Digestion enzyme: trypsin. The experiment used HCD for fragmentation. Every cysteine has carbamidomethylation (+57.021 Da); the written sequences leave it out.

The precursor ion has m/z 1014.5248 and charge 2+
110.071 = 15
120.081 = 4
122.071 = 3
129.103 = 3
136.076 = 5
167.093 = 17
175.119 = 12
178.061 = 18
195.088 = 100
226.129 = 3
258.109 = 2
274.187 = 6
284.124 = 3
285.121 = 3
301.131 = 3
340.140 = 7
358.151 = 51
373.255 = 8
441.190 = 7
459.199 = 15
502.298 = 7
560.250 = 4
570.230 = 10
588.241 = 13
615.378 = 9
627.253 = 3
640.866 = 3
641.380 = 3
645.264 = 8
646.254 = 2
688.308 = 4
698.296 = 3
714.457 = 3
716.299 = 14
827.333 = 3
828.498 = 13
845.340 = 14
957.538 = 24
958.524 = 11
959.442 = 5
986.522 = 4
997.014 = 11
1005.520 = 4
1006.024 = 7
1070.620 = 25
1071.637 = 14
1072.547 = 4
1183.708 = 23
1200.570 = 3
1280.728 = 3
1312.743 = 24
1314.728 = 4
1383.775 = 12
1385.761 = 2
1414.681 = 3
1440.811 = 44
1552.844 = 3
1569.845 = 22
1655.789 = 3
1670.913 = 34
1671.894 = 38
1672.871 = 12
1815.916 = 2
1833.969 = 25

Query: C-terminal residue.
That is arginine (R).

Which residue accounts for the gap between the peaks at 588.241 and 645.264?
A residue mass of 57.021, that of glycine (G), matches the observed gap of 57.023.

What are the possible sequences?
GHYTEGAELIENVLEVVR 0.99

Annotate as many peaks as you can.
immonium H at 110.07, immonium Y at 136.08, a2 at 167.09, y1 at 175.12, b2 at 195.09, int. EGA at 258.11, y2 at 274.19, int. HY at 301.13, b3-H2O at 340.14, b3 at 358.15, y3 at 373.26, b4-H2O at 441.19, b4 at 459.20, y4 at 502.30, a5 at 560.25, b5-H2O at 570.23, b5 at 588.24, y5 at 615.38, b6-H2O at 627.25, b6 at 645.26, a7 at 688.31, b7-H2O at 698.30, y6 at 714.46, b7 at 716.30, b8-H2O at 827.33, y7 at 828.50, b8 at 845.34, y8 at 957.54, prec-H2O^2+ at 1005.52, prec-NH3^2+ at 1006.02, y9 at 1070.62, y10 at 1183.71, y11 at 1312.74, y12 at 1383.78, y13 at 1440.81, y14 at 1569.85, b15 at 1655.79, y15 at 1670.91, y16 at 1833.97

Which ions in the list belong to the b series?
b2, b3, b4, b5, b6, b7, b8 and b15.

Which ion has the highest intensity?
Assignment for m/z 195.088: b2, i.e. the first 2 residues (GH), charge 1+.

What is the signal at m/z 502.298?
The signal at m/z 502.298 is annotated y4: the last 4 residues (EVVR), charge 1+.

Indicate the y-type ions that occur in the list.
y1, y2, y3, y4, y5, y6, y7, y8, y9, y10, y11, y12, y13, y14, y15 and y16.